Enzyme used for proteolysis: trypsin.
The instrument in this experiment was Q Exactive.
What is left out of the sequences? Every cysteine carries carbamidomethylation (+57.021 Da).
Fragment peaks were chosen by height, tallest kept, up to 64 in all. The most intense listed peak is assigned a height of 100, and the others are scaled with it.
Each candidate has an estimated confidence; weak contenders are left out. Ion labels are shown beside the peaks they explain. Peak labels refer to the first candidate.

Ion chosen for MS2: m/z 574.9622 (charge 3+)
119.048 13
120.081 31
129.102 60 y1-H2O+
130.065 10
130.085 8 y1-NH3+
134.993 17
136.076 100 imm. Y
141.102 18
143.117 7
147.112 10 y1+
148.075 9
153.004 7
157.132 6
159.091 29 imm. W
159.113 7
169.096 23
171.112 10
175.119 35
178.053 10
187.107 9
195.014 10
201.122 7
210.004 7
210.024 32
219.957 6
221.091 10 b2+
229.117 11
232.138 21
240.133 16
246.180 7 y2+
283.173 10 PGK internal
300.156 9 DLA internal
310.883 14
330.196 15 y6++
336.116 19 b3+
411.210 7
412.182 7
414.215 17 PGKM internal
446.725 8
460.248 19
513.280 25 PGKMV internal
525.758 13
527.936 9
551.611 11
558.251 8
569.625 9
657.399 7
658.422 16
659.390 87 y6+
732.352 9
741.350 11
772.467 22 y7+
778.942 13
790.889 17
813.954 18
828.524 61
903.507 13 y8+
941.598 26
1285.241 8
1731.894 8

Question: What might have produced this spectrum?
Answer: {"YGDLANWMIPGKMVK": "almost certain, 99%"}

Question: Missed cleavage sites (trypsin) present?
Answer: 1, namely after K12.

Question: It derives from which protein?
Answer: Succinyl-CoA:3-ketoacid coenzyme A transferase 1, mitochondrial (OXCT1, P55809, Homo sapiens), residues 407 to 421 (not unique: other genes encoding it, 1).